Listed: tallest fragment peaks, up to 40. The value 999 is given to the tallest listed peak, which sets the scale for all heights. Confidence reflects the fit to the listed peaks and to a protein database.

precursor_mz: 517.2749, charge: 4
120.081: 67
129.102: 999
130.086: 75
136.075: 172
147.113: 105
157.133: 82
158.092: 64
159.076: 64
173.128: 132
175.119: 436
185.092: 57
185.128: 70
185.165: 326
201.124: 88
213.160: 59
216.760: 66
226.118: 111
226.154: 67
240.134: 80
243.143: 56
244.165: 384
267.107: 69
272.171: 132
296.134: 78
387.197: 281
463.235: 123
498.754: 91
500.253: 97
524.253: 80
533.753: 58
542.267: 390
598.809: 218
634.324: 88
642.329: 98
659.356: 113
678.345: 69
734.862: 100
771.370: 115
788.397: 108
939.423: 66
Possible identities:
- IVKQENSAISAHEAAGRER (99%)
Mods: none | Formula: C85H144N30O30 | Calculated monoisotopic mass: 2065.0665 Da | Bonds covered: 10 of 18 | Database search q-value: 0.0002 | Neutral mass: 2065.070 Da | Order not fixed by the main ion series: I1-V2, K3-E5, N6-S7, A14-E18
Assigned peaks:
175.119,y1
659.356,y6
788.397,y7
463.235,y8²⁺
498.754,y9²⁺
542.267,y10²⁺
598.809,y11²⁺
634.324,y12²⁺
734.862,y14²⁺
213.160,b2
158.092,y1-NH3
500.253,y4-NH3
642.329,y6-NH3
771.370,y7-NH3
533.753,y10-NH3²⁺
226.154,b4-H2O²⁺
185.165,a2
157.133,int AI-CO
159.076,int SA
173.128,int IS-CO
185.128,int AI
201.124,int IS
267.107,int HE
296.134,int SAH

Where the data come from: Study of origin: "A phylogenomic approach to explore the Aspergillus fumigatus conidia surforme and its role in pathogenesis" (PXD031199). Conditions of this sample: material: conidial surface peptides (trypsin shaving); medium: potato dextrose agar. Enzyme: trypsin. Instrument of acquisition: Q Exactive HF.